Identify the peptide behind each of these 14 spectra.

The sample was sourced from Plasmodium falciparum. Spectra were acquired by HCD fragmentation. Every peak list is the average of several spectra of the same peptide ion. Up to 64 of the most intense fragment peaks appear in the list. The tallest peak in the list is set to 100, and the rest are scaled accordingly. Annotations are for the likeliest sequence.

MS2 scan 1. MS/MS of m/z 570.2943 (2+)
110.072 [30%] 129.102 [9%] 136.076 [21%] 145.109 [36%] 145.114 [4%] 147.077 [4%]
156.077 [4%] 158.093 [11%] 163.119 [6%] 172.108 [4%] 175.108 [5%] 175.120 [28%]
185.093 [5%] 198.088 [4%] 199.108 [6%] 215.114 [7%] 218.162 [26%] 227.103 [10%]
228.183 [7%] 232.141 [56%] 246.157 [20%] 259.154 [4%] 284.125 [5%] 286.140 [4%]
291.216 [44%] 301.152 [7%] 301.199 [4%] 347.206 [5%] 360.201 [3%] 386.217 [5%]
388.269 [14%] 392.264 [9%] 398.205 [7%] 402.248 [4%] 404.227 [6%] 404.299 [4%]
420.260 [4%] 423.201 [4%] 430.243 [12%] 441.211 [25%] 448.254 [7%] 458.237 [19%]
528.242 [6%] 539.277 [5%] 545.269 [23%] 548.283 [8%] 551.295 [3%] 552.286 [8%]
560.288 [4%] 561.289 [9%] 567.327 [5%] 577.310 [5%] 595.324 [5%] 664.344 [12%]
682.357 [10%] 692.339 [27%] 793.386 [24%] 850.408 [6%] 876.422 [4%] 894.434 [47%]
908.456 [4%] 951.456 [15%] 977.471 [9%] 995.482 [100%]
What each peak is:
175.120 y1
232.141 y2
458.237 y4
545.269 y5
692.339 y6
793.386 y7
894.434 y8
246.157 b1
347.206 b2
448.254 b3
595.324 b4
682.357 b5
908.456 b7
158.093 y1-NH3
215.114 y2-NH3
441.211 y4-NH3
528.242 y5-NH3
876.422 y8-H2O
430.243 b3-H2O
577.310 b4-H2O
664.344 b5-H2O
218.162 a1
420.260 a3
567.327 a4
561.289 precursor-H2O++
185.093 int(SP)
199.108 int(PE-CO)
227.103 int(PE)
284.125 int(PEG)
145.109 whole tag
Likeliest peptide: [iTRAQ4plex]-TTTFSPEGR (99%)
Modified residues: an iTRAQ 4-plex tag on the N-terminus

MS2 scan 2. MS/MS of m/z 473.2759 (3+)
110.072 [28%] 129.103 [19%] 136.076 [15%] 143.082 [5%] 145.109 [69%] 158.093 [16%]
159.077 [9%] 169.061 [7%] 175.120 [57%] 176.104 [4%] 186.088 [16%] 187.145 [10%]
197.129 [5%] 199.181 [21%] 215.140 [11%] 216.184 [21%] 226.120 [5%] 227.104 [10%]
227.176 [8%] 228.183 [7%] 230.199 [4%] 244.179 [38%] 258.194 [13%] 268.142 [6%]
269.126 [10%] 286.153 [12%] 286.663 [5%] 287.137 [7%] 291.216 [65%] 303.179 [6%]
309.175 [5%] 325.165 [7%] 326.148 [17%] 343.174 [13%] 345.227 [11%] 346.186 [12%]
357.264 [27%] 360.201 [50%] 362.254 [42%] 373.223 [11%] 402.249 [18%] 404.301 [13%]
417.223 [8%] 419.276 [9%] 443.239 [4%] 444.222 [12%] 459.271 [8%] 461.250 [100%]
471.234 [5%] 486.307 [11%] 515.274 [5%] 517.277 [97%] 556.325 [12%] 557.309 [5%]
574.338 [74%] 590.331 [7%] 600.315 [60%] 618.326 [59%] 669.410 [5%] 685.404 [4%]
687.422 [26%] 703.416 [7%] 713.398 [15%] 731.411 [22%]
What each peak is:
175.120 y1
303.179 y2
360.201 y3
461.250 y4
574.338 y5
687.422 y6
244.179 b1
345.227 b2
402.249 b3
517.277 b4
618.326 b5
731.411 b6
158.093 y1-NH3
286.153 y2-NH3
343.174 y3-NH3
443.239 y4-H2O
444.222 y4-NH3
556.325 y5-H2O
557.309 y5-NH3
669.410 y6-H2O
600.315 b5-H2O
713.398 b6-H2O
216.184 a1
590.331 a5
703.416 a6
159.077 int(TG)
186.088 int(GQ)
187.145 int(TL-CO)
197.129 int(TL-H2O)
199.181 int(LL-CO)
215.140 int(TL)
227.176 int(LL)
269.126 int(TGQ-H2O)
287.137 int(TGQ)
145.109 whole tag
Likeliest peptide: [iTRAQ4plex]-VTGDTLLLTGQR (99%)
Modified residues: an iTRAQ 4-plex tag on the N-terminus
Protein: V-type proton ATPase catalytic subunit A (vapA, Q76NM6)

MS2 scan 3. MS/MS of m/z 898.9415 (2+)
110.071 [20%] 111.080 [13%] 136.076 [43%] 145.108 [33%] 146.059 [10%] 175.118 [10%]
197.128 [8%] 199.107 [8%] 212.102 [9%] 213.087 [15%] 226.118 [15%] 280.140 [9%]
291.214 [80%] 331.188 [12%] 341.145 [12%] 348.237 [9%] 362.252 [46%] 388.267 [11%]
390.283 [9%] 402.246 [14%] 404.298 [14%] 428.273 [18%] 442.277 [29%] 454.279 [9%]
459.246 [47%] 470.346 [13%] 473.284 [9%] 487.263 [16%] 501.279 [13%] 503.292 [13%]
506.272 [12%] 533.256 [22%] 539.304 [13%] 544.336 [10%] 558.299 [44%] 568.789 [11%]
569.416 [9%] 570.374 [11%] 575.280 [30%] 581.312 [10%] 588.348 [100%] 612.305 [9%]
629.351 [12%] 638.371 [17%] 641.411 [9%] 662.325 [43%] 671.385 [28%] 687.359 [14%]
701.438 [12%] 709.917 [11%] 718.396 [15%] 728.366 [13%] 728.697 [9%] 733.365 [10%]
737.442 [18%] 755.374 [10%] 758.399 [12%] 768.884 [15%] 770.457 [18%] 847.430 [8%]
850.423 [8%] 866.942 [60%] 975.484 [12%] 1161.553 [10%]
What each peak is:
175.118 y1
506.272 y4
331.188 b1
459.246 b2
629.351 b4
758.399 b5
442.277 y4-CH4SO
718.396 y6-CH4SO
847.430 y7-CH4SO
975.484 y8-CH4SO
1161.553 y10-CH4SO
544.336 a3
866.942 precursor-CH4SO++
145.108 whole tag
Likeliest peptide: [iTRAQ4plex]-WQIGEQEFEALM[Oxidation]R (90%)
Modified residues: an iTRAQ 4-plex tag on the N-terminus and oxidation on M12

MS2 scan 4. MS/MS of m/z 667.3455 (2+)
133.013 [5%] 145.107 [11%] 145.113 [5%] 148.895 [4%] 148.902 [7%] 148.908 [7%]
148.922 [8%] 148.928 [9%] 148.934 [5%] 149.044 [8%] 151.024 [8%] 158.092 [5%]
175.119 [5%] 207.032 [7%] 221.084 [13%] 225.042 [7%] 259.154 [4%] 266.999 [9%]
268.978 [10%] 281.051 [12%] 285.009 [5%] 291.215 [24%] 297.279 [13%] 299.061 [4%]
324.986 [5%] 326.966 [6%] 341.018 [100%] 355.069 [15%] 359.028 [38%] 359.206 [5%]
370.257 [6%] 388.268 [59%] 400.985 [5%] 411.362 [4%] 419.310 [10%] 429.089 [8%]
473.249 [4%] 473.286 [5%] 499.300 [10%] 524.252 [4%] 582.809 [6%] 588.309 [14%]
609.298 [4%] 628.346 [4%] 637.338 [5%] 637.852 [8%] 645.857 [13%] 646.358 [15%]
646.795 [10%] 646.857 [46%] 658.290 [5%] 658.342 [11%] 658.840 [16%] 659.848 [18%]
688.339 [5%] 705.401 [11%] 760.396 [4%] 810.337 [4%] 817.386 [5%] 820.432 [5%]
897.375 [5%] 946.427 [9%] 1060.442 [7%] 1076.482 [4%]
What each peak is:
291.215 y1
388.268 y2
646.358 y4
760.396 y5
359.206 b2
473.249 b3
688.339 b5
817.386 b6
946.427 b7
370.257 y2-H2O
499.300 y3-H2O
628.346 y4-H2O
658.342 precursor-H2O++
658.840 precursor-NH3++
145.107 whole tag
Likeliest peptide: [iTRAQ4plex]-VDNTNEEPK[iTRAQ4plex] (99%)
Modified residues: an iTRAQ 4-plex tag on the N-terminus and an iTRAQ 4-plex tag on K9

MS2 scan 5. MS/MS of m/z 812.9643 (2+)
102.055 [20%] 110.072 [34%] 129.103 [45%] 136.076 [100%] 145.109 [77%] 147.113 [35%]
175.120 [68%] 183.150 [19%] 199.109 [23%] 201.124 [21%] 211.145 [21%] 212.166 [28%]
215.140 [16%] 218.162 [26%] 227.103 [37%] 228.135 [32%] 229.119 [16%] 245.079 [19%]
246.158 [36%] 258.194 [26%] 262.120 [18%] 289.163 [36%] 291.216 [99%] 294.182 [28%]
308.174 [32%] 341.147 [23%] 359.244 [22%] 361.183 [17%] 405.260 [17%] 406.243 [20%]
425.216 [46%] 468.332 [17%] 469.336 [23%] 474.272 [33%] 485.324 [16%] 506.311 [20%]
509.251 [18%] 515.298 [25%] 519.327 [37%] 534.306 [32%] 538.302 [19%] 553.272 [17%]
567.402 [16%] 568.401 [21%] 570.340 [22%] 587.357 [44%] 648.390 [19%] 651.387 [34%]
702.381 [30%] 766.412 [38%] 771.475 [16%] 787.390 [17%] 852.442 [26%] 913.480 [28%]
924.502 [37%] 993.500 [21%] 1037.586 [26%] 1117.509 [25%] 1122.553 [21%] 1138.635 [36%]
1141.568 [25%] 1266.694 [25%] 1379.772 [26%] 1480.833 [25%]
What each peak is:
175.120 y1
924.502 y7
1037.586 y8
1138.635 y9
1266.694 y10
1379.772 y11
246.158 b1
359.244 b2
570.340 b4-H2O
218.162 a1
136.076 Y immonium
145.109 whole tag
Likeliest peptide: [iTRAQ4plex]-TLQTISLLC[Carbamidomethyl]YLR (99%)
Modified residues: an iTRAQ 4-plex tag on the N-terminus and carbamidomethylation on C9

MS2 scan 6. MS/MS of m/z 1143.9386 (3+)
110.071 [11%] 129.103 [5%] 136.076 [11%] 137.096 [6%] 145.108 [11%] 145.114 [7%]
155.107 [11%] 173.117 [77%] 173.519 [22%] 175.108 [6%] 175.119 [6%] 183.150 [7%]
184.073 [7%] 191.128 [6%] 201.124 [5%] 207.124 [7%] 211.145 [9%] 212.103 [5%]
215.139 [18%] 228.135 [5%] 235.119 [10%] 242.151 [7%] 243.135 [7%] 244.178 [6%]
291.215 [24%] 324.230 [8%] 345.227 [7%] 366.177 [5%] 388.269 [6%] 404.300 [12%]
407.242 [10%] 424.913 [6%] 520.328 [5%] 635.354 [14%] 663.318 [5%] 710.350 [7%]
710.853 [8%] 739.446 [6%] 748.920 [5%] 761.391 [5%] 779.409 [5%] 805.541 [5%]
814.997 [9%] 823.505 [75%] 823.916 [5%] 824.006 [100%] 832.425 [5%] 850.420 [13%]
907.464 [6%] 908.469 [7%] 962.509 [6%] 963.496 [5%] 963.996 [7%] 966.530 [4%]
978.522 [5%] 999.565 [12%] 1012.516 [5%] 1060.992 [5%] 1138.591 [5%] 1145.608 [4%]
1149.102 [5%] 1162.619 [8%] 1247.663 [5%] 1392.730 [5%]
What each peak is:
291.215 y1
404.300 y2
739.446 y5
999.565 y7
1162.619 y8
244.178 b1
407.242 b2
520.328 b3
635.354 b4
779.409 b6
850.420 b14++
963.496 b16++
1145.608 y8-NH3
761.391 b6-H2O
908.469 b7-H2O
110.071 H immonium
136.076 Y immonium
145.108 whole tag
963.996 b16++ M+1
Likeliest peptide: [iTRAQ4plex]-VYLDGSFFGTSFPHILLQTYPYYATLK[iTRAQ4plex] (90%)
Modified residues: an iTRAQ 4-plex tag on the N-terminus and an iTRAQ 4-plex tag on K27

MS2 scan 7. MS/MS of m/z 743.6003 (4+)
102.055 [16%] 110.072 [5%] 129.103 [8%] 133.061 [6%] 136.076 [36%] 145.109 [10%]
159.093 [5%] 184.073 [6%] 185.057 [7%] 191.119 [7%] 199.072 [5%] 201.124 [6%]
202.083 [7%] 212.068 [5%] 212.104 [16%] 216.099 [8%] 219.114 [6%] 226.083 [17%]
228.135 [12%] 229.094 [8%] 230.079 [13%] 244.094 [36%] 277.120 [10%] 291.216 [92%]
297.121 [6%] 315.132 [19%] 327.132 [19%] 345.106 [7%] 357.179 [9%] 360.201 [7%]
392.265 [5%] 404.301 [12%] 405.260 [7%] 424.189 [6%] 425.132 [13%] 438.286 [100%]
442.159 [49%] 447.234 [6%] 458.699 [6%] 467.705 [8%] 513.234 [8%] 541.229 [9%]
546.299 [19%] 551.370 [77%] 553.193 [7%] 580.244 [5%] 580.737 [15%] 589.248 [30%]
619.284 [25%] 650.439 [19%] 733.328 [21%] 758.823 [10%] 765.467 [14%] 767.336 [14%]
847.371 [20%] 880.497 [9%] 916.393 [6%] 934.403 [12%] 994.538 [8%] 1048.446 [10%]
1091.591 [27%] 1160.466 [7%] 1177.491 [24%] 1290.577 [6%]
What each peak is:
291.216 y1
438.286 y2
551.370 y3
650.439 y4
765.467 y5
880.497 y6
994.538 y7
1091.591 y8
546.299 y8++
360.201 b2
447.234 b3
619.284 b5
733.328 b6
847.371 b7
934.403 b8
1048.446 b9
1177.491 b10
1290.577 b11
916.393 b8-H2O
1160.466 b10-NH3
184.073 int(NS-H2O)
191.119 int(AF-CO)
202.083 int(NS)
212.104 int(PN)
216.099 int(NE-CO)
219.114 int(AF)
226.083 int(NE-H2O)
228.135 int(IN)
229.094 int(NN)
230.079 int(DN)
244.094 int(NE)
277.120 int(FE)
297.121 int(NEA-H2O)
315.132 int(NEA)
327.132 int(PND)
345.106 int(NDD)
357.179 int(NEI)
442.159 int(PNDD)
541.229 int(PNDDV)
102.055 E immonium
145.109 whole tag
Likeliest peptide: [iTRAQ4plex]-TNSGDNNSNEINEAFEPNDDVLFK[iTRAQ4plex] (99%)
Modified residues: an iTRAQ 4-plex tag on the N-terminus and an iTRAQ 4-plex tag on K24
Protein: Reticulocyte-binding protein homolog 2a (RH2a, Q8IDX6)

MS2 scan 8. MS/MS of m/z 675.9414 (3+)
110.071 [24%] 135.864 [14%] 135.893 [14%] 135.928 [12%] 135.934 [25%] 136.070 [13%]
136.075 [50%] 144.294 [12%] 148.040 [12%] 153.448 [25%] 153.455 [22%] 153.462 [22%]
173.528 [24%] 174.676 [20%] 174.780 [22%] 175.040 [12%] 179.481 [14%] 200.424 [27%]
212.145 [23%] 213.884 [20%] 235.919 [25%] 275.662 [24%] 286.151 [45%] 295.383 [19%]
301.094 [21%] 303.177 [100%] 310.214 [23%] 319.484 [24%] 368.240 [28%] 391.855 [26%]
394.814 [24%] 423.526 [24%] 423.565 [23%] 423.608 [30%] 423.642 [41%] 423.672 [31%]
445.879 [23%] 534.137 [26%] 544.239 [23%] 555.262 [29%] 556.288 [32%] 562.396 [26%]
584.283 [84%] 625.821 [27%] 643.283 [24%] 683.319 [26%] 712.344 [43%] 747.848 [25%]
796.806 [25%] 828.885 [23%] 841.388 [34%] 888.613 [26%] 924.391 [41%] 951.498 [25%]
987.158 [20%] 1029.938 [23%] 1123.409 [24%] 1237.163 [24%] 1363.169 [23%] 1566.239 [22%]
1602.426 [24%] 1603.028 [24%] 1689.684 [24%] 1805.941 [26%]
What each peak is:
303.177 y2
555.262 y4
683.319 y5
584.283 b3
712.344 b4
841.388 b5
286.151 y2-NH3
924.391 y8-H3PO4
544.239 y9-H3PO4++
556.288 a3
643.283 precursor-H3PO4+++
110.071 H immonium
136.075 Y immonium
Likeliest peptide: [iTRAQ4plex]-YFEQEYGS[Phospho]DQHDQR (98%)
Modified residues: an iTRAQ 4-plex tag on the N-terminus and phosphorylation on S8

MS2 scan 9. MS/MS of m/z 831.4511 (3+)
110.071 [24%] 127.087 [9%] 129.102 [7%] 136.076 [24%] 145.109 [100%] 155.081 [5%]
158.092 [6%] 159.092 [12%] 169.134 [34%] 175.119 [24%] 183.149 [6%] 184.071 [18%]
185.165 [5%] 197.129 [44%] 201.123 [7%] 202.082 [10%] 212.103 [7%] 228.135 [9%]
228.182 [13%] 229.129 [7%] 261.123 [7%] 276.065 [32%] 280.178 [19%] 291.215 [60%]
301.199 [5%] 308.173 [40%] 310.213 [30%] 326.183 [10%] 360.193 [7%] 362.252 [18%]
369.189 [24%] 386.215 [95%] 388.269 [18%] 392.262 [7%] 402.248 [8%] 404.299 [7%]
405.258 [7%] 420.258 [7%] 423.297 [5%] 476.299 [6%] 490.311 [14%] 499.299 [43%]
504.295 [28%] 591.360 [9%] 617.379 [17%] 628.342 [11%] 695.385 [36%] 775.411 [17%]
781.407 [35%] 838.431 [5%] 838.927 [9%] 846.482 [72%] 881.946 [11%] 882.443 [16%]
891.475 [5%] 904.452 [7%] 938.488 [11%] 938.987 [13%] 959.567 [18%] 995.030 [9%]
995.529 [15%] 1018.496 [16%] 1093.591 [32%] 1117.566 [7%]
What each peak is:
175.119 y1
386.215 y4
499.299 y5
628.342 y6
775.411 y7
904.452 y8
1018.496 y9
1117.566 y10
695.385 y11++
781.407 y13++
838.431 y14++
881.946 y15++
938.488 y16++
995.030 y17++
308.173 b1
504.295 b3
617.379 b4
158.092 y1-NH3
369.189 y4-NH3
1093.591 b17-H2O++
280.178 a1
476.299 a3
127.087 int(PG-CO)
155.081 int(PG)
169.134 int(PV-CO)
184.071 int(SN-H2O)
197.129 int(PV)
201.123 int(LS)
202.082 int(SN)
212.103 int(PGG)
310.213 int(PVL)
423.297 int(PVLL)
136.076 Y immonium
145.109 whole tag
838.927 y14++ M+1
882.443 y15++ M+1
938.987 y16++ M+1
995.529 y17++ M+1
Likeliest peptide: [iTRAQ4plex]-YPVLLSNGDK[iTRAQ4plex]VNEFEIPGGR (99%)
Modified residues: an iTRAQ 4-plex tag on the N-terminus and an iTRAQ 4-plex tag on K10
Protein: Aminopeptidase N (M1AAP, O96935)

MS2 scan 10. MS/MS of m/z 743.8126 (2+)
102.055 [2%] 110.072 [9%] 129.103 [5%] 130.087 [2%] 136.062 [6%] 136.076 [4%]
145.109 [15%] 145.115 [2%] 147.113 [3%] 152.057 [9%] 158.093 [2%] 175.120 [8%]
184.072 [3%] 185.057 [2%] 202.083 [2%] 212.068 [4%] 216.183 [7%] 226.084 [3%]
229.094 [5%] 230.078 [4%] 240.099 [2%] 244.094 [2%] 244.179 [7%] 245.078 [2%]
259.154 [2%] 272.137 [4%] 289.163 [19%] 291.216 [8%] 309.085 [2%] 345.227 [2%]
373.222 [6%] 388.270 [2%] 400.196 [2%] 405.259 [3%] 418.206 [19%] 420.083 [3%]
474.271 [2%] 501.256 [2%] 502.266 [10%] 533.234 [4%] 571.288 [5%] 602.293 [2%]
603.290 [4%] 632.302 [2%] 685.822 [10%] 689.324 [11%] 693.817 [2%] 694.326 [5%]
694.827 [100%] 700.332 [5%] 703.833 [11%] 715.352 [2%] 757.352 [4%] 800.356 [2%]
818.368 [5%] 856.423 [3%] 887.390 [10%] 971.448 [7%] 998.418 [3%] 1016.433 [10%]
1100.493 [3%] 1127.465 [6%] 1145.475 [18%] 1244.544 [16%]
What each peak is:
175.120 y1
289.163 y2
418.206 y3
533.234 y4
632.302 y5
689.324 y6
818.368 y7
244.179 b1
373.222 b2
502.266 b3
158.093 y1-NH3
272.137 y2-NH3
400.196 y3-H2O
800.356 y7-H2O
887.390 y8-H3PO4
1016.433 y9-H3PO4
1145.475 y10-H3PO4
571.288 b4-H3PO4
700.332 b5-H3PO4
757.352 b6-H3PO4
856.423 b7-H3PO4
971.448 b8-H3PO4
1100.493 b9-H3PO4
216.183 a1
345.227 a2
474.271 a3
694.827 precursor-H3PO4++
226.084 int(EN-H2O)
244.094 int(EN)
245.078 int(DE)
102.055 E immonium
145.109 whole tag
Likeliest peptide: [iTRAQ4plex]-VEES[Phospho]EGVDENR (99%)
Modified residues: an iTRAQ 4-plex tag on the N-terminus and phosphorylation on S4

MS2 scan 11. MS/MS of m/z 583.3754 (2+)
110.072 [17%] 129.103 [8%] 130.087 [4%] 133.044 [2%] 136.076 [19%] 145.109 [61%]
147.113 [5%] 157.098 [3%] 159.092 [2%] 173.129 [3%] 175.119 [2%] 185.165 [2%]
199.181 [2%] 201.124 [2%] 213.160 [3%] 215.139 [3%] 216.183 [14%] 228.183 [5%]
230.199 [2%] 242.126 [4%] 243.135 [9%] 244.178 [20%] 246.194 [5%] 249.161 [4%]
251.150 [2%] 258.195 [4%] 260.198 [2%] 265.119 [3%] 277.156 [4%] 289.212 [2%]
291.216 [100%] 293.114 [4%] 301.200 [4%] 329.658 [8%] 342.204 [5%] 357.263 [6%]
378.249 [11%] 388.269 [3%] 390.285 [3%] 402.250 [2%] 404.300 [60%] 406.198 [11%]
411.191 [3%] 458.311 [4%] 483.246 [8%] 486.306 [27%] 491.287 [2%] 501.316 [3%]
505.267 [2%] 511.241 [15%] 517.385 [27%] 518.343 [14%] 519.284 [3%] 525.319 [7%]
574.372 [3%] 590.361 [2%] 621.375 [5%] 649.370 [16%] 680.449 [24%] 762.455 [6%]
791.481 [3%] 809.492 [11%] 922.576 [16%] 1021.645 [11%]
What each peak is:
291.216 y1
404.300 y2
517.385 y3
680.449 y4
809.492 y5
922.576 y6
244.178 b1
357.263 b2
486.306 b3
649.370 b4
762.455 b5
791.481 y5-H2O
216.183 a1
458.311 a3
621.375 a4
574.372 precursor-H2O++
215.139 int(LE-CO)
243.135 int(LE)
249.161 int(YL-CO)
265.119 int(EY-CO)
277.156 int(YL)
293.114 int(EY)
406.198 int(LEY)
519.284 int(LEYL)
136.076 Y immonium
145.109 whole tag
Likeliest peptide: [iTRAQ4plex]-VLEYLIK[iTRAQ4plex] (99%)
Modified residues: an iTRAQ 4-plex tag on the N-terminus and an iTRAQ 4-plex tag on K7

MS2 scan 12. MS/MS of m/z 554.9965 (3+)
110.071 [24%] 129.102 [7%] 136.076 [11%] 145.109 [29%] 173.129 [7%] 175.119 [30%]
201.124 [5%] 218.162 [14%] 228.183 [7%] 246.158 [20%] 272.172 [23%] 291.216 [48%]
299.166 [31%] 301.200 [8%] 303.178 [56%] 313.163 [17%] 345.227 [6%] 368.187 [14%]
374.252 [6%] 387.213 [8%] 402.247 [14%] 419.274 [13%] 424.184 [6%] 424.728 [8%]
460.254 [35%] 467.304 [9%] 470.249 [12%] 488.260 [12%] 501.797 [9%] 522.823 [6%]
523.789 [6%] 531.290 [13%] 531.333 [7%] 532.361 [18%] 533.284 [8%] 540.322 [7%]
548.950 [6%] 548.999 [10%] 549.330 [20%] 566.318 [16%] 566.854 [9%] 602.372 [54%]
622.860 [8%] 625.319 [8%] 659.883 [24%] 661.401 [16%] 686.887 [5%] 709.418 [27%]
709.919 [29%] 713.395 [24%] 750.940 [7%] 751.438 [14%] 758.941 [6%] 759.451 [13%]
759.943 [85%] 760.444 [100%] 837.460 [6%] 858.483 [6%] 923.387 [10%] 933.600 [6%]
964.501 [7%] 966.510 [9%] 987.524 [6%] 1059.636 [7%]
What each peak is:
291.216 y1
419.274 y2
532.361 y3
661.401 y4
933.600 y5
467.304 y5++
531.333 y6++
566.854 y7++
602.372 y8++
659.883 y9++
709.418 y10++
246.158 b1
345.227 b2
460.254 b3
531.290 b4
501.797 b7++
566.318 b8++
622.860 b9++
686.887 b10++
402.247 y2-NH3
522.823 y6-NH3++
218.162 a1
548.999 precursor-H2O+++
145.109 whole tag
709.919 y10++ M+1
Likeliest peptide: [iTRAQ4plex]-TVDAAQK[iTRAQ4plex]EIQK[iTRAQ4plex] (99%)
Modified residues: an iTRAQ 4-plex tag on the N-terminus, an iTRAQ 4-plex tag on K7 and an iTRAQ 4-plex tag on K11

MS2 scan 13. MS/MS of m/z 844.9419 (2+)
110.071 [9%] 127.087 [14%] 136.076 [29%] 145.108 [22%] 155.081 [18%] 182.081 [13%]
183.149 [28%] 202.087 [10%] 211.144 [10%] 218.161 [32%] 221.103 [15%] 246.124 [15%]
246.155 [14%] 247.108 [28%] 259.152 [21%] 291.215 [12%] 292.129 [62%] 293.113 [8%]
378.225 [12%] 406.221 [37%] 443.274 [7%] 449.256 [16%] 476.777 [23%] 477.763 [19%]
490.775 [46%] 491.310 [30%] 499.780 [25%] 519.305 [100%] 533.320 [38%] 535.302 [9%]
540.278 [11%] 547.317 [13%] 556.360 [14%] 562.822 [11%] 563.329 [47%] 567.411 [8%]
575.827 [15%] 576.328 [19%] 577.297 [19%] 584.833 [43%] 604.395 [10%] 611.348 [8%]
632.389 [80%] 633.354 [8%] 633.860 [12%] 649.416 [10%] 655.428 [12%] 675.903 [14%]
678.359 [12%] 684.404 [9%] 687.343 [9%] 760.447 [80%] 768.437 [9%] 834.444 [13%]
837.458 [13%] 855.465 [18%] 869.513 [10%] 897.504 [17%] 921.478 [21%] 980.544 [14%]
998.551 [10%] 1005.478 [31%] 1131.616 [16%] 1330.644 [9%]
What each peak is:
540.278 y4
687.343 y5
1005.478 y8
1330.644 y11
246.155 b1
684.404 b5
855.465 b7
837.458 b7-H2O
218.161 a1
136.076 Y immonium
145.108 whole tag
Likeliest peptide: [iTRAQ4plex]-TIPIDGNFFTYTR (90%)
Modified residues: an iTRAQ 4-plex tag on the N-terminus

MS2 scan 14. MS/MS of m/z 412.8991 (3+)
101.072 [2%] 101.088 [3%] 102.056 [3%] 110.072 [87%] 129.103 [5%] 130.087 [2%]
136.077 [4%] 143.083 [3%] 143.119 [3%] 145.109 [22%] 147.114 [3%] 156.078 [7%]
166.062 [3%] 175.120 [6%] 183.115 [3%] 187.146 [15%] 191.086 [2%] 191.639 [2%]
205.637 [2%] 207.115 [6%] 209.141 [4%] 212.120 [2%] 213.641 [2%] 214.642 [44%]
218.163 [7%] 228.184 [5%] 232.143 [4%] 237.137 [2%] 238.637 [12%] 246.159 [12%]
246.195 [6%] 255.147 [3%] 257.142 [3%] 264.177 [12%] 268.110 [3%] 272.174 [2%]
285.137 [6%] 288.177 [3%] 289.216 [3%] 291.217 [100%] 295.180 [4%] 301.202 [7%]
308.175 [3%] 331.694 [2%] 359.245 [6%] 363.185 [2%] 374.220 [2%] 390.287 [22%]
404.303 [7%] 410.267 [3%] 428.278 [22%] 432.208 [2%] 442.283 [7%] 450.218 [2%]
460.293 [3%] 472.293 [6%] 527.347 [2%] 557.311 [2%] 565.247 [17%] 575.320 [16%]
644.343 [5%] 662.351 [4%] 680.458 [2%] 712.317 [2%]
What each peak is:
291.217 y1
428.278 y2
214.642 y2++
288.177 y3++
331.694 y4++
246.159 b1
359.245 b2
460.293 b3
575.320 b4
662.351 b5
410.267 y2-H2O
442.283 b3-H2O
557.311 b4-H2O
644.343 b5-H2O
218.163 a1
257.142 int(FH-CO)
285.137 int(FH)
110.072 H immonium
145.109 whole tag
Likeliest peptide: [iTRAQ4plex]-TLTDSFHK[iTRAQ4plex] (99%)
Modified residues: an iTRAQ 4-plex tag on the N-terminus and an iTRAQ 4-plex tag on K8